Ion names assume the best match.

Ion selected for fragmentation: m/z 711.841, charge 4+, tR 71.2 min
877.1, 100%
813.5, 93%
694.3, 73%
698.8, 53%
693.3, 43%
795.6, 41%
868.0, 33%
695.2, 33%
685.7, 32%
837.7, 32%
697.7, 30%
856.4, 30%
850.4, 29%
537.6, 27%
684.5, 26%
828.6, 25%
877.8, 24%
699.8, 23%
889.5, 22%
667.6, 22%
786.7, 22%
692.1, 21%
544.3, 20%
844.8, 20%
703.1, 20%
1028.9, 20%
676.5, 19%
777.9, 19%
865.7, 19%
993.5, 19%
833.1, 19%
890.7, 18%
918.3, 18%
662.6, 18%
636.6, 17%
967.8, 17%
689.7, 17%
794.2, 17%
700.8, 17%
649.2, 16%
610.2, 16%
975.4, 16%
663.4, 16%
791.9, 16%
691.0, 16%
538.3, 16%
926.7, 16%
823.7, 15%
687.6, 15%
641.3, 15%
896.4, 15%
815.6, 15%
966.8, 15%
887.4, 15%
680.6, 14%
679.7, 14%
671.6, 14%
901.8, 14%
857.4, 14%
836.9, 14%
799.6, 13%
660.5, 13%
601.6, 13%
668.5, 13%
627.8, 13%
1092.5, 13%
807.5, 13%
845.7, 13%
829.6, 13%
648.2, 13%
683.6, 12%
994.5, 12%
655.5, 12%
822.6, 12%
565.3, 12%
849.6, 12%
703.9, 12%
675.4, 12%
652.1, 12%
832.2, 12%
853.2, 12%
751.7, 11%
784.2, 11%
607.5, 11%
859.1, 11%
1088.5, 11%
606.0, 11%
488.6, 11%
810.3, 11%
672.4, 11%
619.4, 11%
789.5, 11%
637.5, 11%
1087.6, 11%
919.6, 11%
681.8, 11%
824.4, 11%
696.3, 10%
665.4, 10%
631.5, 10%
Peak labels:
y6 832.2
y7 889.5
y9 1087.6
y14²⁺ 795.6
y15²⁺ 877.1
y16²⁺ 926.7
b8 789.5
b10 993.5
b11 1092.5
b16²⁺ 822.6
b16-H2O²⁺ 813.5
b10 iso1 994.5
Rank 1: SATVAPYVGFVYSETANPTGMEVYYK, good, 90%
Modifications: none
Calculated monoisotopic mass: 2843.3364 Da
Backbone bonds with an ion: 8 of 25
Measured neutral mass: 2843.335 Da

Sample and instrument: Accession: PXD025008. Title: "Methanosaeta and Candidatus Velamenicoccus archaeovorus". Differential ultracentrifugation (10 000 S and 100 S), protein extraction, SDS-PAGE with 10 slices per lane, in-gel trypsin digestion, C18 ZipTip cleanup, Easy-nLC II nano-HPLC with LTQ Orbitrap Velos MS/MS. Sample details: run type: fraction series; organism: Methanosaeta and Candidatus Velamenicoccus archaeovorus (enrichment culture); material: cells; medium: methanogenic medium with limonene as carbon source; extract: 10 000 S pellet (10kS cells); fraction: gel slice 01. Enzyme used for proteolysis: trypsin. Fragmentation: CID; instrument: LTQ Orbitrap Velos. The fragment scans are low resolution (about ±0.5 m/z).